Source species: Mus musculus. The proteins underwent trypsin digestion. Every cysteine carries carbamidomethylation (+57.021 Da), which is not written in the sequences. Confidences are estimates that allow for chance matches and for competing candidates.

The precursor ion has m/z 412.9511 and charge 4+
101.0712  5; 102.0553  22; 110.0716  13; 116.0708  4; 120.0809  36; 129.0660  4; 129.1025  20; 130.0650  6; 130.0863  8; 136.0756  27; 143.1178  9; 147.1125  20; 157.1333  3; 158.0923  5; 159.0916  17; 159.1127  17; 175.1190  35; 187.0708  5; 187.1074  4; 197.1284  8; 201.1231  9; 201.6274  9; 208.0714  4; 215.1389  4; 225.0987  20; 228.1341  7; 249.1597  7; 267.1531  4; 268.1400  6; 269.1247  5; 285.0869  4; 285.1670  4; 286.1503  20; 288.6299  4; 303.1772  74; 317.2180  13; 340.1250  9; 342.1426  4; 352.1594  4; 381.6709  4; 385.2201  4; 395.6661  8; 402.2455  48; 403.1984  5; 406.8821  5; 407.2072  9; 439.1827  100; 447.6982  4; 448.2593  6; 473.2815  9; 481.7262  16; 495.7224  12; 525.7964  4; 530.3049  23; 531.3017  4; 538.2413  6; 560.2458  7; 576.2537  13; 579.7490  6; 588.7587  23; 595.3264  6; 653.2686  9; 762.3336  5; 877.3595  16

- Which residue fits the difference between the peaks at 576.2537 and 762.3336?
  The step is 186.0799; tryptophan (W) has residue mass 186.0793 and matches it.

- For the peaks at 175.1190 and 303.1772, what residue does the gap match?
  With a residue mass of 128.0586, glutamine (Q) matches the gap of 128.0582.

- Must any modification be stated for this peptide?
  No, nothing to report.

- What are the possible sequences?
  #1 SHDVHWDIEGAVQR | 0.99

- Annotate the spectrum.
  101.07 imm(Q)
102.06 imm(E)
110.07 imm(H)
129.07 internal GA
158.09 y1-NH3
159.09 imm(W)
175.12 y1
187.07 internal EG
201.63 y3^2
225.10 b2
228.13 internal VQ
285.17 y2-H2O
286.15 y2-NH3
288.63 b5^2
303.18 y2
340.13 b3
352.16 internal HDV
381.67 b6^2
385.22 y3-NH3
402.25 y3
439.18 b7^2
473.28 y4
495.72 b8^2
530.30 y5
538.24 internal DVHW
560.25 b9^2
576.25 b5
579.75 b10-H2O^2
588.76 b10^2
762.33 b6
877.36 b7

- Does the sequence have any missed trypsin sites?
  None were missed.

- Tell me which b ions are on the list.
  b2, b3, b5, b6, b7, b8, b9 and b10.

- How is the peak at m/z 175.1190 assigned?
  What appears at m/z 175.1190 is y1, namely the last residue (R), charge 1+.